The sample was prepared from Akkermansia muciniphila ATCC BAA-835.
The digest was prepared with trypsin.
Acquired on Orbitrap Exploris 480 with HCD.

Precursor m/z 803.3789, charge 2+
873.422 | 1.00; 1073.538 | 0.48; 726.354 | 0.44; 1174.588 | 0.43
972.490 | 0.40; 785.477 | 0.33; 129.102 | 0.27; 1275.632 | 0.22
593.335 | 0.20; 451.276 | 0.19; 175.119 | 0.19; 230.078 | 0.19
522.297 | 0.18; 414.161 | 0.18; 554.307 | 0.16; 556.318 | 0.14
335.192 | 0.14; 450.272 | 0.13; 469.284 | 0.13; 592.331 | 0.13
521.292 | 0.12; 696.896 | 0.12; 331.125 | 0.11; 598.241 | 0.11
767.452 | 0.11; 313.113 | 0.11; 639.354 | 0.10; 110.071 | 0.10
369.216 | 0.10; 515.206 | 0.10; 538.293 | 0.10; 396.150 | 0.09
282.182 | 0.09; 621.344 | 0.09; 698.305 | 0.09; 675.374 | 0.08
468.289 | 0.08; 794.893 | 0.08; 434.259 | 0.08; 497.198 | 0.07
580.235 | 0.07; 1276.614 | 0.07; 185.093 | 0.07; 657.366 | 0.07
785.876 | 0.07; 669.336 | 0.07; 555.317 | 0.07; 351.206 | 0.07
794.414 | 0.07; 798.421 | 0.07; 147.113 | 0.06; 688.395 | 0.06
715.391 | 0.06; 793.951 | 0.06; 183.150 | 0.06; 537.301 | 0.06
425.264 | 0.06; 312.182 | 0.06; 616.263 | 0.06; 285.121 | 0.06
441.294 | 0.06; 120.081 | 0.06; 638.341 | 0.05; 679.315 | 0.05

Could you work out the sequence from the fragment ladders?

At charge 2+, a precursor m/z of 803.3789 gives a neutral mass of 1604.743 Da.

y fragments, read from the C-terminus, starting with one water and one proton (19.018):
y1 175.119: +156.101 = R
y2 312.182: +137.063 = H
y3 425.264: +113.082 = L/I
y4 554.307: +129.043 = E
y5 669.336: +115.029 = D
y6 726.354: +57.018 = G
y7 873.422: +147.068 = F
y8 972.490: +99.068 = V
y9 1073.538: +101.048 = T
y10 1174.588: +101.050 = T
y11 1275.632: +101.044 = T
Delta (MH+ - last y): 330.12 = an open gap

From a start of one proton (1.007), the b ions read from the N-terminal end:
b2 230.078: +229.071 = a mass that would fit D + N
b3 331.125: +101.047 = T

What the steps support is [229.071 Da]TTTTVFGDELHR; they leave the rest open. Any L could be I.

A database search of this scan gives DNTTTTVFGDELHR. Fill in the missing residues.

229.071 Da is DN, whose residues add up to 229.070.
The whole peptide comes to 1604.743 Da, against 1604.743 measured.

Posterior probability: 0.99
Peaks accounted for: 873.422 (y7); 1073.538 (y9); 726.354 (y6); 1174.588 (y10); 972.490 (y8); 1275.632 (y11); 175.119 (y1); 230.078 (b2); 414.161 (b4-H2O); 554.307 (y4); 331.125 (b3); 313.113 (b3-H2O); 110.071 (H immonium); 515.206 (b5-H2O); 669.336 (y5); 425.264 (y3); 312.182 (y2); 616.263 (b6-H2O); 120.081 (F immonium)